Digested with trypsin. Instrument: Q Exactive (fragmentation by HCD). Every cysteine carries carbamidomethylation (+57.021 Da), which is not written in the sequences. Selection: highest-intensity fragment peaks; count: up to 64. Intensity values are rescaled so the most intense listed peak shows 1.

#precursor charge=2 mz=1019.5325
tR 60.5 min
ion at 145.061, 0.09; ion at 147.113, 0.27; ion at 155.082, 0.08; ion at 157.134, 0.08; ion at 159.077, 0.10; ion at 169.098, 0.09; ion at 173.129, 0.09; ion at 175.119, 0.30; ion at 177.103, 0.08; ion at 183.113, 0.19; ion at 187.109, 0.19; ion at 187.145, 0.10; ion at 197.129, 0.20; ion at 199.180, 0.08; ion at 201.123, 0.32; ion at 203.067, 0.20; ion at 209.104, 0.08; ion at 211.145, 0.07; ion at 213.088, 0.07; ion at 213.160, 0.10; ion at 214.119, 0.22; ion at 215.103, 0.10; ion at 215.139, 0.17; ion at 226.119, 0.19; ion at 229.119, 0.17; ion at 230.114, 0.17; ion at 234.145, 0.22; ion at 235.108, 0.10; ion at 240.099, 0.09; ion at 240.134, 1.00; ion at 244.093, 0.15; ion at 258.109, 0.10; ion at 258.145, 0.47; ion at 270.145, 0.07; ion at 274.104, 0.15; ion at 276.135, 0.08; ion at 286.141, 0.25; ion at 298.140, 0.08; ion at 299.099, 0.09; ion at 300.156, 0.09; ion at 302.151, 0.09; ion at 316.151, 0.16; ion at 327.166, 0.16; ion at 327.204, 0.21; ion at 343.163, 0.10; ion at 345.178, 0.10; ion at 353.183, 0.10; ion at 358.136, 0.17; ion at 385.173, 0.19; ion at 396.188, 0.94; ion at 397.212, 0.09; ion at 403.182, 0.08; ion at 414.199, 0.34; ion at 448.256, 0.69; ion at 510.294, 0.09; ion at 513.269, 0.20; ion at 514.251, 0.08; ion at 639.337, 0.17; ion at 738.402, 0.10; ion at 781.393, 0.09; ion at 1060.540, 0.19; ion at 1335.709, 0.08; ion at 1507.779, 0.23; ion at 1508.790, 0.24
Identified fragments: y1 +K 147.11, y2 +S 234.15, y3 +Y 397.21, y4 +L 510.29, y5 +E 639.34, y6 +V 738.40, y11 1335.71, b2 +SD 203.07, b3 +L 316.15, b4 +S 403.18, b3-H2O 298.14, b4-H2O 385.17
Top candidate: SDLSADINEQLIVELYSK isolated at M+1 (80%); alternatively none of these (20%)
Precursor neutral mass: 2037.050 Da (M+1 peak)